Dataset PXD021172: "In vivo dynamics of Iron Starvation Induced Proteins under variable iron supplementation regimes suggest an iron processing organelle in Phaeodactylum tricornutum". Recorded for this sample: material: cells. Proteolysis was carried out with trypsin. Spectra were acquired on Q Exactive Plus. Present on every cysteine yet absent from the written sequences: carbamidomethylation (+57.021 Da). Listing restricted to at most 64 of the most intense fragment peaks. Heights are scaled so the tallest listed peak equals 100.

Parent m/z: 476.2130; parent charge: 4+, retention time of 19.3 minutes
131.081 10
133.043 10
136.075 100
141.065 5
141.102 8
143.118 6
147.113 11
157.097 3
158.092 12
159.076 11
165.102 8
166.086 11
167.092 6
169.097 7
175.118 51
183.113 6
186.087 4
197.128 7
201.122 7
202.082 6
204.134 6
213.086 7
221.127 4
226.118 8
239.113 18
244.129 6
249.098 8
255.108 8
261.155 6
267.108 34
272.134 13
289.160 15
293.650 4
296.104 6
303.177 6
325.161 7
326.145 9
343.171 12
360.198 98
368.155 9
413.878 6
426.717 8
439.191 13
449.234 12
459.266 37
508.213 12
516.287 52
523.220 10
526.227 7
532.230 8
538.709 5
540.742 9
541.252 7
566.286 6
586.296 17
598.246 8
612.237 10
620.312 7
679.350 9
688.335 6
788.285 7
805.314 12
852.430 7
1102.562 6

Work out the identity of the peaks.
136.075 → Y immonium
360.198 → y3
516.287 → y5
175.118 → y1
459.266 → y4
267.108 → b2
239.113 → a2
289.160 → y2
272.134 → y2-NH3
439.191 → b4
158.092 → y1-NH3
508.213 → b5-H2O
343.171 → y3-NH3
159.076 → internal AS
523.220 → b9-H2O^2
612.237 → b10^2
133.043 → C(cam) immonium
131.081 → internal AS-CO
368.155 → b3
679.350 → y6
532.230 → b9^2
249.098 → b2-H2O
526.227 → b5
788.285 → b7
244.129 → internal DK
141.065 → internal AS-H2O
186.087 → internal AN
157.097 → internal GV

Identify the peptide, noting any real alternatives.
HETASM(+15.99)DKFCYGVANR
Probability: 99%

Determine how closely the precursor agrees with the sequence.
Taking 476.2122 as the calculated m/z, the error equals +1.7 ppm.

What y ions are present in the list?
y1, y2, y3, y4, y5 and y6.